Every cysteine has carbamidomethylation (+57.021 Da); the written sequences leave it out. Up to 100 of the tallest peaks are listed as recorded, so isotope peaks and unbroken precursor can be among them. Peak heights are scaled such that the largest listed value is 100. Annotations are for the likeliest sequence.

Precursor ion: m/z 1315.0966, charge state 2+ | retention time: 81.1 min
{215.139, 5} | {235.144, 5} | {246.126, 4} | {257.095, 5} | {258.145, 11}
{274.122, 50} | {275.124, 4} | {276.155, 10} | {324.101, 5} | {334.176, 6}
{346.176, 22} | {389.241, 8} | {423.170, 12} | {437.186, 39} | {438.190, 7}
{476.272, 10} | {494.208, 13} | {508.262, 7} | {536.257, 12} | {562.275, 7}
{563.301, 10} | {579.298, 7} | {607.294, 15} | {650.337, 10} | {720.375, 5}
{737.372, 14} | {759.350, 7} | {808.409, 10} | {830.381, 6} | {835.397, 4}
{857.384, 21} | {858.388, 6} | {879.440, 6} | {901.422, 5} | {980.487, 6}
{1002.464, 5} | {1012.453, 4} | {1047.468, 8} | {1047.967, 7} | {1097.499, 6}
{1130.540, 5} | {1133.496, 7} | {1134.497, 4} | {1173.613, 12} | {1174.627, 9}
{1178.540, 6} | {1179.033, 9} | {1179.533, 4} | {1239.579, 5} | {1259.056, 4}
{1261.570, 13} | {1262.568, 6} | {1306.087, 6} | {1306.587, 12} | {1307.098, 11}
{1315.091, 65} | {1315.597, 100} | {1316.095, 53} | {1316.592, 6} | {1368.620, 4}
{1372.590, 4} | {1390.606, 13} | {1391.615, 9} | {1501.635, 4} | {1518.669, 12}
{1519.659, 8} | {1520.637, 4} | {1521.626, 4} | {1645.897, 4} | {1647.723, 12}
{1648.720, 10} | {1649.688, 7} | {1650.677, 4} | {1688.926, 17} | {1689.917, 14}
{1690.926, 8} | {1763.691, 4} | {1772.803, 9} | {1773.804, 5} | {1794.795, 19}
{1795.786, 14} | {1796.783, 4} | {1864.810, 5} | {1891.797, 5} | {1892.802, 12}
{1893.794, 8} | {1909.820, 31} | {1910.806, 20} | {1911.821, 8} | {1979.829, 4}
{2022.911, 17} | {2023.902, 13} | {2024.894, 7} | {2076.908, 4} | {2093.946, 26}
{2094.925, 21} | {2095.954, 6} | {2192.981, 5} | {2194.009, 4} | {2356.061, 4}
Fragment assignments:
m/z 276.155: y2
m/z 389.241: y3
m/z 476.272: y4
m/z 563.301: y5
m/z 650.337: y6
m/z 737.372: y7
m/z 808.409: y8
m/z 879.440: y9
m/z 980.487: y10
m/z 1239.579: y12
m/z 1368.620: y13
m/z 1647.723: y15
m/z 1794.795: y16
m/z 1909.820: y17
m/z 2022.911: y18
m/z 2093.946: y19
m/z 1047.468: y19++
m/z 2192.981: y20
m/z 2356.061: y21
m/z 1178.540: y21++
m/z 274.122: b2
m/z 437.186: b3
m/z 536.257: b4
m/z 607.294: b5
m/z 720.375: b6
m/z 835.397: b7
m/z 1133.496: b9
m/z 1261.570: b10
m/z 1390.606: b11
m/z 1521.626: b12
m/z 1649.688: b13
m/z 1892.802: b16
m/z 1979.829: b17
m/z 258.145: y2-H2O
m/z 1891.797: y17-H2O
m/z 1372.590: b11-H2O
m/z 246.126: a2
m/z 508.262: a4
m/z 579.298: a5
m/z 1306.087: precursor-H2O++
m/z 1306.587: precursor-NH3++
m/z 1315.091: precursor++
m/z 324.101: internal-CY
m/z 334.176: internal-YVA
m/z 423.170: internal-CYV
m/z 494.208: internal-CYVA
m/z 275.124: b2 isotope
m/z 438.190: b3 isotope
m/z 1047.967: y19++ isotope
m/z 1134.497: b9 isotope
m/z 1179.033: y21++ isotope
m/z 1179.533: y21++ 2nd isotope
m/z 1262.568: b10 isotope
m/z 1307.098: precursor-NH3++ isotope
m/z 1315.597: precursor++ isotope
m/z 1316.095: precursor++ 2nd isotope
m/z 1316.592: precursor++ 3rd isotope
m/z 1391.615: b11 isotope
m/z 1648.720: y15 isotope
m/z 1795.786: y16 isotope
m/z 1796.783: y16 2nd isotope
m/z 1893.794: b16 isotope
m/z 2023.902: y18 isotope
m/z 2024.894: y18 2nd isotope
First choice: LCYVALDFEQEMQTAASSSSLEK + a sodium ion in place of a proton (+21.982 Da) (site open) (fairly high)
Measured neutral mass: 2628.179 Da

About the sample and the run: The sample material stems from Dreissena polymorpha. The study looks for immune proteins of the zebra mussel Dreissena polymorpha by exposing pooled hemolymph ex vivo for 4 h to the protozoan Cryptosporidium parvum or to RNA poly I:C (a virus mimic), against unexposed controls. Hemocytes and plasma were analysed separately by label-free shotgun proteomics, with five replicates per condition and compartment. Proteins were cut into peptides with trypsin. MS/MS acquired on Q Exactive HF.